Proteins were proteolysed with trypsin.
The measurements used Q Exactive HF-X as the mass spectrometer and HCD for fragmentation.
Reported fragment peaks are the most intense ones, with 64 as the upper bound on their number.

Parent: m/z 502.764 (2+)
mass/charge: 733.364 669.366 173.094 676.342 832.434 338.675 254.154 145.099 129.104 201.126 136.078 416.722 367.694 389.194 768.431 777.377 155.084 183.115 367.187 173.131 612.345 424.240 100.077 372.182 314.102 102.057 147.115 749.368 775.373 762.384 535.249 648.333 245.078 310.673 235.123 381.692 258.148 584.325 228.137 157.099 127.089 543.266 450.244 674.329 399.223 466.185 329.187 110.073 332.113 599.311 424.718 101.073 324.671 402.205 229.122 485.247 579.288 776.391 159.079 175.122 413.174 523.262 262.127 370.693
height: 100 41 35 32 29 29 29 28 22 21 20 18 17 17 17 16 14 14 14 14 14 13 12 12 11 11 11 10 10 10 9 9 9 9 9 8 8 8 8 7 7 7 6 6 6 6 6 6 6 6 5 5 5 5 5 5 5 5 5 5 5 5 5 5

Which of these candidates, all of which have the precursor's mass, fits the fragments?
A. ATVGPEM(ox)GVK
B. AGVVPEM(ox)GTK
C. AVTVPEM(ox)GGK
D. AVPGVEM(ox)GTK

ATVGPEM(ox)GVK, labeled A. How many b and y ions does each candidate match? 11 for A, 4 for B, 3 for C and 1 for D.

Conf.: secure
Explained peaks:
imm. E 102.057
y1-H2O 129.104
a2 145.099
y1 147.115
b2-H2O 155.084
internal VG 157.099
b2 173.094
internal TV-CO 173.131
internal TV-H2O 183.115
internal TV 201.126
b3-H2O 254.154
internal TVG 258.148
b4 329.187
y6(2+) 338.675
y7(2+) 367.187
y8(2+) 416.722
y4 450.244
y5 579.288
y6-CH4SO 612.345
y7-CH4SO 669.366
y6 676.342
y7 733.364
y8-CH4SO 768.431
y8 832.434